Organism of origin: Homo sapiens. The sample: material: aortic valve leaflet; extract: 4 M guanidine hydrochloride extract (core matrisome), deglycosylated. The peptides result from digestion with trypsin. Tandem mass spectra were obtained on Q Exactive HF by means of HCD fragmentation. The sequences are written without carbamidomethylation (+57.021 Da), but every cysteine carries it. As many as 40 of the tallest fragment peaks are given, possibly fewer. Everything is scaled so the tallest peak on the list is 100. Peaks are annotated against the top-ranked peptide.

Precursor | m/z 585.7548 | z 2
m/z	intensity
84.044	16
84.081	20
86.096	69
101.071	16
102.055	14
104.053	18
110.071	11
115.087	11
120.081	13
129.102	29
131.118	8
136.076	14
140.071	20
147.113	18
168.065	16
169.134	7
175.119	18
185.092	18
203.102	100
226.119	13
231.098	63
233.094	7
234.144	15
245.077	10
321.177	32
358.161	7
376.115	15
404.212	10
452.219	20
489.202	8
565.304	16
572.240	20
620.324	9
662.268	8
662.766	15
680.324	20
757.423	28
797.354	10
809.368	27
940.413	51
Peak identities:
imm. E-H2O 84.044
imm. K-NH3 84.081
imm. L/I 86.096
imm. E 102.055
imm. M 104.053
y1-H2O 129.102
y1 147.113
a2 203.102
b2 231.098
y2 234.144
ED internal 245.077
y3 321.177
EDL internal 358.161
MED internal 376.115
y4 452.219
MEDL internal 489.202
y5 565.304
y6 680.324
y7 809.368
y8 940.413
Putative peptide: TEMEDLMSSK
Estimated probability: 99%
Modified residues: none
Theoretical neutral mass: 1169.4944 Da
Precursor error: +0.5 ppm
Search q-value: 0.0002
Observed mass: 1169.495 Da
Order taken from the database: T1-E2